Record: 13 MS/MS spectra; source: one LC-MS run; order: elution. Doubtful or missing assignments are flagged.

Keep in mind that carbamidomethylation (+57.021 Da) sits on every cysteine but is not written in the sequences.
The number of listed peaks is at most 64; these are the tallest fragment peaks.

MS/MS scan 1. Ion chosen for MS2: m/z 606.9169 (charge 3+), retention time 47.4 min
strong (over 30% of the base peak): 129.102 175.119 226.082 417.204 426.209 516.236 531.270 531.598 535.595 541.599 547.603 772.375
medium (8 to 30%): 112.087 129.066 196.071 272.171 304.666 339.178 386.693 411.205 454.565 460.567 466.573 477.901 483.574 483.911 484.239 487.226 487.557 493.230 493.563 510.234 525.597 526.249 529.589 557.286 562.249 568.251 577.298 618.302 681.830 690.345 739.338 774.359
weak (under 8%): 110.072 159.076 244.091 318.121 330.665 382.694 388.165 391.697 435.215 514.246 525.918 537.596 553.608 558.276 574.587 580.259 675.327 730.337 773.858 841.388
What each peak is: y1 175.119; y4 531.270; y5 618.302; y6 675.327; y7 772.375; y7 2+ 386.693; y12 2+ 739.338; y12 3+ 493.230; y2-NH3 318.121; y4-NH3 514.246; y10-H3PO4 2+ 577.298; y12-H3PO4 2+ 690.345; y12-H2O 2+ 730.337; b3-H3PO4 244.091; b7-H3PO4 2+ 391.697; imm(R-NH3) 112.087; y12 3+ M+1 493.563
Best match: SSS[+79.9663]PERRS[+79.9663]PGSPVCR
Certainty: tentative, 60%
Other contenders: S[+79.9663]SSPERRS[+79.9663]PGSPVCR, doubtful, 30%; SS[+79.9663]SPERRS[+79.9663]PGSPVCR, doubtful, 5%
Localization is not certain.

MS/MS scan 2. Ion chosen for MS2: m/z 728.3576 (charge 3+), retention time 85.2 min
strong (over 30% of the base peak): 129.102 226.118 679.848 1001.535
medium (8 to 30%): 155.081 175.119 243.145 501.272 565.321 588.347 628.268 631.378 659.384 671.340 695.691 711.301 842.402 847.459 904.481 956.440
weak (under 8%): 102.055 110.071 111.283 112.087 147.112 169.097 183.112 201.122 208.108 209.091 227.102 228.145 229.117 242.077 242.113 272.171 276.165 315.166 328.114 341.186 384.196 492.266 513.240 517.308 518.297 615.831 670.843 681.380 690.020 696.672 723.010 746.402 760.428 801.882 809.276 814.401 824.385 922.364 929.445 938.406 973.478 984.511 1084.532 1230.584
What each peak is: y1 175.119; y5 517.308; y6 588.347; y7 659.384; y8 760.428; y9 847.459; y10 904.481; y11 1001.535; y11 2+ 501.272; y12 2+ 565.321; b2 228.145; y11-NH3 984.511; y11-H2O 2+ 492.266; b4-H3PO4 384.196; b5-H3PO4 513.240; b6-H3PO4 628.268; b7-H2O 809.276; b8-H3PO4 842.402; b8-H2O 922.364; b9-H3PO4 956.440; b10-H3PO4 1084.532; parent-H3PO4 3+ 695.691; internal PG 155.081; internal PGS 242.113; internal NK 243.145; internal ASGV 315.166; imm(E) 102.055; imm(R-NH3) 112.087
Best match: RASS[+79.9663]EDTLNKPGSTAASGVVR
Certainty: tentative, 55%
Other contenders: RAS[+79.9663]SEDTLNKPGSTAASGVVR, tentative, 45%
Localization is not certain.

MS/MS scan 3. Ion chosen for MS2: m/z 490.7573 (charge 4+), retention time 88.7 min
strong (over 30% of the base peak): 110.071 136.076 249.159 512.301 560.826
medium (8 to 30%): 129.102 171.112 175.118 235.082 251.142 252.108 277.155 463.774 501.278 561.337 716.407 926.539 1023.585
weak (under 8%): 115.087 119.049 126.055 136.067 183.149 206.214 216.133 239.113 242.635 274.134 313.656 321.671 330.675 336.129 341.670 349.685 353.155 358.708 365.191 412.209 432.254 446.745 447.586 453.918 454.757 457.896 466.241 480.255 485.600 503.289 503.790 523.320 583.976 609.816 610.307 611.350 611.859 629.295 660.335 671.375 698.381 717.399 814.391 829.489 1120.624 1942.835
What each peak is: y1 175.118; y3 432.254; y6 814.391; y10 2+ 609.816; y11 2+ 660.335; b2 277.155; y4-H3PO4 501.278; y4-H3PO4 2+ 251.142; y6-H3PO4 716.407; y6-H3PO4 2+ 358.708; y7-H3PO4 829.489; y8-H3PO4 926.539; y8-H3PO4 2+ 463.774; y9-H3PO4 1023.585; y9-H3PO4 2+ 512.301; y10-H3PO4 2+ 560.826; y11-H3PO4 2+ 611.350; a2 249.159; internal SK 216.133; internal HT 239.113; internal NH 252.108; internal NHT 353.155; internal INH 365.191; internal INHT 466.241; internal PPLSK 523.320; imm(H) 110.071; imm(Y) 136.076
Best match: LYINHTPPPLSKS[+79.9663]KER
Certainty: confident, 98%
PTMs: phosphorylation on S13

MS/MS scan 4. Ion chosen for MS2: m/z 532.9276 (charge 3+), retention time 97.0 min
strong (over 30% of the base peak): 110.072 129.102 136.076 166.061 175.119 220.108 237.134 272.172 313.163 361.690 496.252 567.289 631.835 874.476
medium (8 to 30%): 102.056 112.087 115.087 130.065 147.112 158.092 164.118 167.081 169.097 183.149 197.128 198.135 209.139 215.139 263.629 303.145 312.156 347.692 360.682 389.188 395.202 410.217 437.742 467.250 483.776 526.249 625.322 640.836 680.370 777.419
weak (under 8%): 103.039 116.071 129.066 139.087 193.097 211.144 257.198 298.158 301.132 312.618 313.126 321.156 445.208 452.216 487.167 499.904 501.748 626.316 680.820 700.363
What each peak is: y1 175.119; y3 395.202; y4 496.252; y5 567.289; y6 680.370; y7 777.419; y8 874.476; y8 2+ 437.742; y11 2+ 680.820; y12 3+ 499.904; b2 237.134; y1-NH3 158.092; y2-NH3 321.156; y11-H3PO4 2+ 631.835; y12-H3PO4 2+ 700.363; b5-H3PO4 625.322; b5-H3PO4 2+ 313.163; b6-H3PO4 2+ 361.690; b7-H3PO4 2+ 410.217; a2 209.139; internal PL-CO 183.149; internal PL 211.144; internal YRS[+79.9663] 487.167; imm(H) 110.072; imm(R-NH3) 112.087; imm(Y) 136.076
Best match: VHYRS[+79.9663]PPLATGYR
Certainty: confident, 99%
PTMs: phosphorylation on S5

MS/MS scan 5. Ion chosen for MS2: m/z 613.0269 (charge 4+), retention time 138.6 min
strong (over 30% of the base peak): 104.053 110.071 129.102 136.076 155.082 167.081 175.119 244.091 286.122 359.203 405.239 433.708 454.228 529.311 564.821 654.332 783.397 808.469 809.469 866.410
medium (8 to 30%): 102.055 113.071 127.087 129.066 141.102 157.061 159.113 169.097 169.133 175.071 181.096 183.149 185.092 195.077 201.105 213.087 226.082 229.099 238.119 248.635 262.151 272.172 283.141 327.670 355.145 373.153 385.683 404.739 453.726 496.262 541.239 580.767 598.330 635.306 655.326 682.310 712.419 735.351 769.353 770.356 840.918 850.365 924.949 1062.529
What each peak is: y1 175.119; y2 272.172; y3 359.203; y4 496.262; y4 2+ 248.635; y6 654.332; y6 2+ 327.670; y7 769.353; y8 866.410; y8 2+ 433.708; y10 1062.529; b2 229.099; b3 286.122; y15-H3PO4 2+ 783.397; a2 201.105; internal PAN 283.141; internal PGMS 373.153; imm(M) 104.053; imm(H) 110.071
Best match: MPGMSPANPSLHS[+79.9663]PVPDASHSPR
Certainty: leaning, 75%
Other contenders: MPGMSPANPS[+79.9663]LHSPVPDASHSPR, doubtful, 20%
Localization is not certain.

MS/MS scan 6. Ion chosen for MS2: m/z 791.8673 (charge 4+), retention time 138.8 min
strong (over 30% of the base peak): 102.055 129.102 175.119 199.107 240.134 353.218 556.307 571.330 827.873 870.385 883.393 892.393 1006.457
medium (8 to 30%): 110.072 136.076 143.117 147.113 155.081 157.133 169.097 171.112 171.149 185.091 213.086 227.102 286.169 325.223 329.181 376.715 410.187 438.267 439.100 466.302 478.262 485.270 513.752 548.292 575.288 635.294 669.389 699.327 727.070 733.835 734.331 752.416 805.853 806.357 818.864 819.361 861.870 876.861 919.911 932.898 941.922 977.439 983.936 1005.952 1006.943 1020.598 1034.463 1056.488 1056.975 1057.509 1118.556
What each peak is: y1 175.119; y8 870.385; y9 2+ 513.752; y12 2+ 635.294; y13 2+ 699.327; y16 2+ 876.861; b3 329.181; b5 485.270; b6 556.307; b7 669.389; b10 2+ 478.262; y14-H3PO4 2+ 733.835; y16-H3PO4 2+ 827.873; y17-H3PO4 2+ 892.393; y18-H3PO4 2+ 941.922; y19-H3PO4 2+ 977.439; y20-H3PO4 2+ 1005.952; y21-H3PO4 2+ 1056.488; b4-NH3 2+ 185.091; b8-H2O 752.416; b8-H2O 2+ 376.715; b12-H2O 2+ 548.292; imm(E) 102.055; imm(Y) 136.076; y14-H3PO4 2+ M+1 734.331; y20-H3PO4 2+ M+1 1006.457
Best match: KAEGVALTNATGAVESTS[+79.9663]QAGDRGSVSSYDR
Certainty: fairly confident, 85%
Other contenders: KAEGVALTNATGAVES[+79.9663]TSQAGDRGSVSSYDR, doubtful, 5%; KAEGVALTNATGAVEST[+79.9663]SQAGDRGSVSSYDR, doubtful, 5%
Localization is not certain.
PTMs: phosphorylation on S18

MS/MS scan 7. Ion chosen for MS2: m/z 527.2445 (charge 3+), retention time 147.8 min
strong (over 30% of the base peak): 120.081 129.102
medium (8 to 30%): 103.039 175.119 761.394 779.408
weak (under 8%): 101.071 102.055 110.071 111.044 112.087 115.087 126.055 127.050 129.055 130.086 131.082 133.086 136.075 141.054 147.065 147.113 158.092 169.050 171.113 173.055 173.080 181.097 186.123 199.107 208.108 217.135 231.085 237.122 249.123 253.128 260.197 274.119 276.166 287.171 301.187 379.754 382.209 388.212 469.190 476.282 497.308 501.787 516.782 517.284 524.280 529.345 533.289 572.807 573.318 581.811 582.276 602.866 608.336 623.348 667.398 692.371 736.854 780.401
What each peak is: y1 175.119; y2 276.166; y4 476.282; y5 623.348; y10 2+ 582.276; b2 173.055; y1-NH3 158.092; y3-H2O 2+ 186.123; y6-H3PO4 692.371; y7-H3PO4 779.408; y10-H3PO4 2+ 533.289; y11-H3PO4 2+ 581.811; internal TGK 287.171; imm(R-NH3) 112.087; imm(F) 120.081
Best match: GDFPTGKSS[+79.9663]FSITR
Certainty: fairly confident, 85%
Other contenders: GDFPTGKS[+79.9663]SFSITR, doubtful, 10%
Localization is not certain.
PTMs: phosphorylation on S9

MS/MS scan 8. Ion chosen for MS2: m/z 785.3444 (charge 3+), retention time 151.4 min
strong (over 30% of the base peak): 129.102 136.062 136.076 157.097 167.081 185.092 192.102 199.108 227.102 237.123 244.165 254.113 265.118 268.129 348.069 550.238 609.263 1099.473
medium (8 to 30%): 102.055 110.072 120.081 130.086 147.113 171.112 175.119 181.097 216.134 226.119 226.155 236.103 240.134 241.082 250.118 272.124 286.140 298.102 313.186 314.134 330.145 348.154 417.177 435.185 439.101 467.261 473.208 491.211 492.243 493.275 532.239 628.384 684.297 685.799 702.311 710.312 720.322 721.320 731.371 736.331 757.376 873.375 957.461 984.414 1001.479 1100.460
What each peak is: y1 147.113; y2 244.165; y5 609.263; y6 710.312; y7 873.375; y9 1099.473; y9 2+ 550.238; y12 2+ 685.799; b2 265.118; y1-H2O 129.102; y1-NH3 130.086; y2-H2O 226.155; y3-H3PO4 313.186; y3-H3PO4 2+ 157.097; b5-H2O 532.239; a2 237.123; internal SPS-H2O 254.113; internal PTS-H2O 268.129; internal SPS 272.124; internal PTS 286.140; internal SPE 314.134; internal PSY-H2O 330.145; internal PSY 348.154; internal SPSY 435.185; internal PEYT 491.211; imm(E) 102.055; imm(Y) 136.076
Best match: YTPTSPSYSPSSPEYTPTS[+79.9663]PK
Certainty: fairly confident, 85%
PTMs: phosphorylation on S19

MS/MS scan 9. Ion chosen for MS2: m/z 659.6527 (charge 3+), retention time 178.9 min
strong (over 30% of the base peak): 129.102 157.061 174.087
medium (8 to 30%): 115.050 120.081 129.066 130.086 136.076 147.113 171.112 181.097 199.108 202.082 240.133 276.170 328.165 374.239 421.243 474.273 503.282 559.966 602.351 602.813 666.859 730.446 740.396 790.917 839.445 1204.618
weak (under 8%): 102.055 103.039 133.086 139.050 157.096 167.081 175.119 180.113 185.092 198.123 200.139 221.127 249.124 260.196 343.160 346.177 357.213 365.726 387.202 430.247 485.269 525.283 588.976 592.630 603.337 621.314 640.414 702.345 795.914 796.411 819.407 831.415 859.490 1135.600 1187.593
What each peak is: y1 147.113; y2 260.196; y3 374.239; y4 503.282; y5 602.351; y6 730.446; y6 2+ 365.726; y7 859.490; y7 2+ 430.247; y9 1135.600; b2 202.082; y1-H2O 129.102; y1-NH3 130.086; y3-NH3 357.213; y4-H2O 485.269; y7-H2O 2+ 421.243; y10-H3PO4 1204.618; y10-H3PO4 2+ 602.813; y11-H3PO4 2+ 666.859; y12-H3PO4 2+ 740.396; y13-H3PO4 2+ 790.917; y14-H3PO4 2+ 839.445; a2 174.087; internal SP-CO 157.096; internal SP-H2O 167.081; internal PT-CO 171.112; internal PT-H2O 181.097; internal SP 185.092; internal PT 199.108; internal TF-CO 221.127; internal TF 249.124; internal FK 276.170; internal PTF-H2O 328.165; internal VEN 343.160; internal PTF 346.177; internal PTFK 474.273; imm(E) 102.055; imm(F) 120.081
Best match: NSPTFKS[+79.9663]FEEKVENLK
Certainty: confident, 99%
PTMs: phosphorylation on S7

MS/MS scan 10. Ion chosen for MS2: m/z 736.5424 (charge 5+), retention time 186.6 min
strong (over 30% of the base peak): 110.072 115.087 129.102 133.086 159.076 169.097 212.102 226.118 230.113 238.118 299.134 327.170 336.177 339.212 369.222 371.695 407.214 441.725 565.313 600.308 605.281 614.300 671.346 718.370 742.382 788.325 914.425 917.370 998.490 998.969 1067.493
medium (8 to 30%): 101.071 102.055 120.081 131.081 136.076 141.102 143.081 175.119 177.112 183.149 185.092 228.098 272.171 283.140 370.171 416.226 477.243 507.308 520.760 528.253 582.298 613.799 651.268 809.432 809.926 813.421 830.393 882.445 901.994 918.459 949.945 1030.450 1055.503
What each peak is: y1 175.119; y5 651.268; y6 788.325; y7 917.370; y8 1030.450; y17 2+ 914.425; y18 2+ 949.945; b4 416.226; b6 600.308; b7 671.346; b7 2+ 336.177; b8 742.382; b8 2+ 371.695; b9 813.421; b9 2+ 407.214; b6-H2O 582.298; b7-H2O 2+ 327.170; b10-H3PO4 882.445; b10-H3PO4 2+ 441.725; b11-H3PO4 2+ 477.243; b12-H3PO4 2+ 520.760; internal SAA-H2O 212.102; internal PAG 226.118; internal SAA 230.113; internal PAGG 283.140; imm(E) 102.055; imm(H) 110.072
Best match: RSTAPSAAAS[+79.9663]ASASAAASSPAGGGAEALELLEHCGVCR
Certainty: fairly confident, 85%
PTMs: phosphorylation on S10

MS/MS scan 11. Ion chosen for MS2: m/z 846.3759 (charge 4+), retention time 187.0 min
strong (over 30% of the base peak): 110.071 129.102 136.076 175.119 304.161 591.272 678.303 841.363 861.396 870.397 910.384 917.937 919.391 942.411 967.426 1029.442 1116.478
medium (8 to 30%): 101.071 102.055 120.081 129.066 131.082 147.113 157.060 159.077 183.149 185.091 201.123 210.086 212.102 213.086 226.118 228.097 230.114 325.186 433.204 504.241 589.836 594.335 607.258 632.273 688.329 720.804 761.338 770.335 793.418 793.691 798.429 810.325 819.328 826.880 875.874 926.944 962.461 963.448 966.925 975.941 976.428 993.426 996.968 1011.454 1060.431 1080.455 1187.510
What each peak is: y1 175.119; y2 304.161; y3 433.204; y4 504.241; y5 591.272; y6 678.303; y7 841.363; y8 942.411; y9 1029.442; y10 1116.478; y11 1187.510; b15 2+ 819.328; b16 2+ 875.874; b17 2+ 919.391; b18 2+ 975.941; b19 2+ 1011.454; b6-H3PO4 632.273; b10-H3PO4 1060.431; b14-H3PO4 2+ 720.804; b15-H2O 2+ 810.325; b16-H3PO4 2+ 826.880; b17-H3PO4 2+ 870.397; b17-H2O 2+ 910.384; b18-H3PO4 2+ 926.944; b18-H2O 2+ 966.925; b18-NH3 2+ 967.426; b19-H3PO4 2+ 962.461; internal AS-CO 131.082; internal AS 159.077; internal DP-CO 185.091; internal LS 201.123; internal DP 213.086; imm(E) 102.055; imm(H) 110.071; imm(F) 120.081; imm(Y) 136.076
Best match: SGS[+79.9663]FRDPTDDVHGSVLSLASSASSTYSSAEER
Certainty: fairly confident, 85%
Other contenders: S[+79.9663]GSFRDPTDDVHGSVLSLASSASSTYSSAEER, doubtful, 10%
Localization is not certain.
PTMs: phosphorylation on S3

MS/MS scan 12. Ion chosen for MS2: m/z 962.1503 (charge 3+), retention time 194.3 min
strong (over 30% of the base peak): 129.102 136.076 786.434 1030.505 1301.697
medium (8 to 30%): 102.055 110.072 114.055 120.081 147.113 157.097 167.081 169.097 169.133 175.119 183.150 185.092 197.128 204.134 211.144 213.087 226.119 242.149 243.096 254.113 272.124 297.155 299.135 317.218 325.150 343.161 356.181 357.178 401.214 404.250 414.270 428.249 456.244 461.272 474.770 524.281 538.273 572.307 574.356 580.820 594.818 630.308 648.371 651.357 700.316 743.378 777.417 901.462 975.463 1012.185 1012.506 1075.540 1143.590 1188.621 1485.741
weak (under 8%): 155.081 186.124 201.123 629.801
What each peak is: y1 147.113; y2 204.134; y3 317.218; y4 404.250; y5 461.272; y6 574.356; y8 786.434; y9 901.462; y10 1030.505; y11 1143.590; y15 1485.741; y15 2+ 743.378; b2 2+ 129.102; b5 648.371; b6 777.417; y2-H2O 186.124; b10-H3PO4 1075.540; b10-H3PO4 2+ 538.273; b11-H3PO4 1188.621; b11-H3PO4 2+ 594.818; b12-H3PO4 2+ 651.357; internal PS-CO 157.097; internal PS-H2O 167.081; internal LP-CO 183.150; internal PS 185.092; internal SL 201.123; internal LP 211.144; internal DP 213.087; internal PSS-H2O 254.113; internal PSS 272.124; internal PSSA 343.161; internal PSSAI 456.244; imm(E) 102.055; imm(Y) 136.076
Best match: KKYDLES[+79.9663]ASAILPSSAIEDPDLGSLGK
Certainty: tentative, 50%
Other contenders: KKYDLESAS[+79.9663]AILPSSAIEDPDLGSLGK, tentative, 50%
Localization is not certain.

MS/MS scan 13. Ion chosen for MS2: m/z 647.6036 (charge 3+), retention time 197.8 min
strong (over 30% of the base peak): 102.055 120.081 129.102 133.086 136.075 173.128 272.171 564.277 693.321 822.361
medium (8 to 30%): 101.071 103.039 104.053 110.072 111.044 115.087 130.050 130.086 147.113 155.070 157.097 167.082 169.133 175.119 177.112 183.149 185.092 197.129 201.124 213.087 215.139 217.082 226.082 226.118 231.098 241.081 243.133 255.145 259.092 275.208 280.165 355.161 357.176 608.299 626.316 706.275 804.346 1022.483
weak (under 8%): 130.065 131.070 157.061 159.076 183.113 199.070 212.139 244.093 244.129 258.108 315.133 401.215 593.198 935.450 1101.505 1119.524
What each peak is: y1 175.119; y2 272.171; y3 401.215; y4 564.277; y5 693.321; y6 822.361; y7 935.450; y8 1022.483; y9 1119.524; b2 201.124; y2-NH3 255.145; y6-H2O 804.346; y10-NH3 2+ 608.299; b2-H2O 183.113; b4-H3PO4 357.176; a2 173.128; internal PS-CO 157.097; internal PS-H2O 167.082; internal PS 185.092; internal LE-CO 215.139; internal EE-CO 231.098; internal EE-H2O 241.081; internal LE 243.133; internal EE 259.092; imm(E) 102.055; imm(Y) 136.075
Best match: TVS[+79.9663]SSS[+79.9663]LPSLEEYEPR
Certainty: doubtful, 30%
Other contenders: TVSS[+79.9663]SS[+79.9663]LPSLEEYEPR, doubtful, 25%; TVSSS[+79.9663]S[+79.9663]LPSLEEYEPR, doubtful, 20%; TVS[+79.9663]SS[+79.9663]SLPSLEEYEPR, doubtful, 10%
Localization is not certain.

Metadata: Sample species: Homo sapiens. Experimental condition: health: multiple myeloma; strain: AMO-1; extract: phosphopeptide enrichment (Fe3+-IMAC). The proteins underwent trypsin digestion. The fragmentation method was HCD, and the measurements were made on Q Exactive Plus.